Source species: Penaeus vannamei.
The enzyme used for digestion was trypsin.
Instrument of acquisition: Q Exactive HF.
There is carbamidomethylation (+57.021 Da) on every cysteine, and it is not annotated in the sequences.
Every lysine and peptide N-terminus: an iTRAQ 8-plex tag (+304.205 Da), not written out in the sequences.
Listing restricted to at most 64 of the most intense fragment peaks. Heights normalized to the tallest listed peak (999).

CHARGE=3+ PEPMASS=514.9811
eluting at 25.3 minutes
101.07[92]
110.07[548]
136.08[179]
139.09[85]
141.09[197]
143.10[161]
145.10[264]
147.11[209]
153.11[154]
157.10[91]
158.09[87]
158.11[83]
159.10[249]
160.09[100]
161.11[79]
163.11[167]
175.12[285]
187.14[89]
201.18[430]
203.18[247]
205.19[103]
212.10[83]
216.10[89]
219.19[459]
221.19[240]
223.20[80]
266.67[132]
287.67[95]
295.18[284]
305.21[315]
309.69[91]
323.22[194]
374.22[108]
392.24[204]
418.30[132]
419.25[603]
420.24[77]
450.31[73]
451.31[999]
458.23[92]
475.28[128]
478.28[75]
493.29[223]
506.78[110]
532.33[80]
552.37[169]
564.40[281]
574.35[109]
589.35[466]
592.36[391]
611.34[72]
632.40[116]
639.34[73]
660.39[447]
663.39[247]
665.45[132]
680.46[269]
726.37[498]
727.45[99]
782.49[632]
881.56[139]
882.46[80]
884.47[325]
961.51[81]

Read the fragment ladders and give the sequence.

The precursor, m/z 514.9811 with charge state 3+, has neutral mass 1541.921 Da.

y series (read from the C-terminus; start 19.018, water plus a proton):
y1 451.31: +432.29 = K(+304.21)
y2 564.40: +113.09 = L/I
y3 665.45: +101.05 = T
Intact peptide (MH+) less the final y ion: 877.48 = a stretch of undetermined residues

b ions: N-terminus first, starting mass one proton (1.007):
b1 392.24: +391.23 = S with the terminal +304.21
b2 493.29: +101.05 = T
b3 592.36: +99.07 = V
b4 663.39: +71.03 = A

b 663.39 plus y 665.45 differs from the neutral mass plus two protons by 215.10 = tentatively N + T, or Q + S, order unknown

These steps get as far as STVA{215.10}TLK, leaving the gaps open. L = Leu or Ile.

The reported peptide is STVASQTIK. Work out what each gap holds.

SQ weighs 215.091, for the gap of 215.10.
Total: 1541.924 Da calculated, 1541.921 Da from the precursor.

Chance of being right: 99%
Explained peaks:
y1	451.31
b3	592.36
cleaved tag	305.21
y2	564.40
b4	663.39
b2	493.29
b1	392.24
y3	665.45
b2-H2O	475.28
b3-H2O	574.35
immonium Q	101.07
b7-H2O	961.51